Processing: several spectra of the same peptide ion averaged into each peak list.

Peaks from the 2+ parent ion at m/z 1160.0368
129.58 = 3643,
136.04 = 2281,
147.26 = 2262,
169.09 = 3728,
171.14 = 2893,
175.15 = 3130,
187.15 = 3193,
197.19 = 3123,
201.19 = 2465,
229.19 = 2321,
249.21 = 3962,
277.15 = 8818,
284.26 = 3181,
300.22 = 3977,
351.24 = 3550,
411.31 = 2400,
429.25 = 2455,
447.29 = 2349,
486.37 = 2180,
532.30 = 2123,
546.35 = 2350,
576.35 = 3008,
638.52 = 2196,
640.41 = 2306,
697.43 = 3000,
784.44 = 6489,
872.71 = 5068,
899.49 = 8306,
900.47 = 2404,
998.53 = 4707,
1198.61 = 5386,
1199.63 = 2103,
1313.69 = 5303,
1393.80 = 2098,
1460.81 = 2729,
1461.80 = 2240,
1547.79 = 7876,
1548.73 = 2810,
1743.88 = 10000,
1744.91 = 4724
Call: FELGEPVSFDSLVDSGSSDGFK
P(correct): 99%
Other possibilities: n/a
Mods: none | Formula: C103H151N23O38 | Monoisotopic mass: 2318.0590 Da | Share of listed intensity explained: 68% | Backbone bonds with an ion: 14 of 21 | Order not fixed by the main ion series: F1-E2, L3-G4, P6-V7, S11-L12, S17-D19, G20-F21
Peak identities: 147.26 (y1); 249.21 (a2); 277.15 (b2); 351.24 (y3); 429.25 (b4-H2O); 447.29 (b4); 576.35 (b5); 640.41 (y6); 697.43 (y7); 784.44 (y8); 872.71 (y17²⁺); 899.49 (y9); 900.47 (y9 M+1); 998.53 (y10); 1198.61 (y12); 1199.63 (y12 M+1); 1313.69 (y13); 1460.81 (y14); 1461.80 (y14 M+1); 1547.79 (y15); 1548.73 (y15 M+1); 1743.88 (y17); 1744.91 (y17 M+1)

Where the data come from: organism=Zea mays. Fragmentation | HCD. Low-resolution MS/MS; allow 0.5 m/z on fragment masses.